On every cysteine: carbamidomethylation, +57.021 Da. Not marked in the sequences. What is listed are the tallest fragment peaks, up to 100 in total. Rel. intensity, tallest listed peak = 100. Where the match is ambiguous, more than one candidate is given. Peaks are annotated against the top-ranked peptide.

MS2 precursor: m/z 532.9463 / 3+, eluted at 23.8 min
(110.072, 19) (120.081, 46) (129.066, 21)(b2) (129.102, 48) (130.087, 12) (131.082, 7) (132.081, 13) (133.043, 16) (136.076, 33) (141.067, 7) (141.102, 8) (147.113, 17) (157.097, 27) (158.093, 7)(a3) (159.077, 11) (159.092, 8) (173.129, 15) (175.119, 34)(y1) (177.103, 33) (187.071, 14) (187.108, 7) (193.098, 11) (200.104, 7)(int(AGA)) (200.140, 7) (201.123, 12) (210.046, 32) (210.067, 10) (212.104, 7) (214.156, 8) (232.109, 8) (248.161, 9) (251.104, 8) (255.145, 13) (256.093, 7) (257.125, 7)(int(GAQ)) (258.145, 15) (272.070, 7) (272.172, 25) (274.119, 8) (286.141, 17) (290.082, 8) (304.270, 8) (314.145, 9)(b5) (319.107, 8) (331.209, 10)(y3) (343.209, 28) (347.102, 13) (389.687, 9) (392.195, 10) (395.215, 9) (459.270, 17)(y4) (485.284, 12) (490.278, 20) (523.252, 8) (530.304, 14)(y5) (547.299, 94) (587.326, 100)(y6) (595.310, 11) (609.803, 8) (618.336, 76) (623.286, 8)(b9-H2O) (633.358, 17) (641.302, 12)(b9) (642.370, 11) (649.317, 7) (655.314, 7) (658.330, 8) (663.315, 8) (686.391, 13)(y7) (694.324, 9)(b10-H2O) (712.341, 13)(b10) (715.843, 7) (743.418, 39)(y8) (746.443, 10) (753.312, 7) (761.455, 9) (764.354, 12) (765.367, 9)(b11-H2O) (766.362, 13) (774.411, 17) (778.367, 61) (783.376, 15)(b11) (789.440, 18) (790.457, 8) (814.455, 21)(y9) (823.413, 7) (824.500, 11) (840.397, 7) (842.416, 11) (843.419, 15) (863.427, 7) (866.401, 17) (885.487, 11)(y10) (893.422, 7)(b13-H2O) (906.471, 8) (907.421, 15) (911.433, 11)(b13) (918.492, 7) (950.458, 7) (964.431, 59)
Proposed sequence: GAGGAGAQAAAAGVGAQGVR
Confidence: 99%
Mods: none
Chemical formula: C64H109N25O23
Share of listed intensity explained: 24%
Organism: Toxoplasma gondii
Observed mass: 1595.817 Da
Likely also present: VGECAGFAPR, 2+, precursor 532.25. Ions: b2 157.10, y2 272.17, b3 286.14, y3 343.21, y4 490.28, y5 547.30, y6 618.34, y7 778.37, y9 964.43

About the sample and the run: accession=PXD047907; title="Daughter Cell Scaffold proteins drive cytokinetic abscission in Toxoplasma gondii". Sample organism: Toxoplasma gondii GT1. Experimental condition: material: tachyzoites. Protease: trypsin. Instrument used: Q Exactive.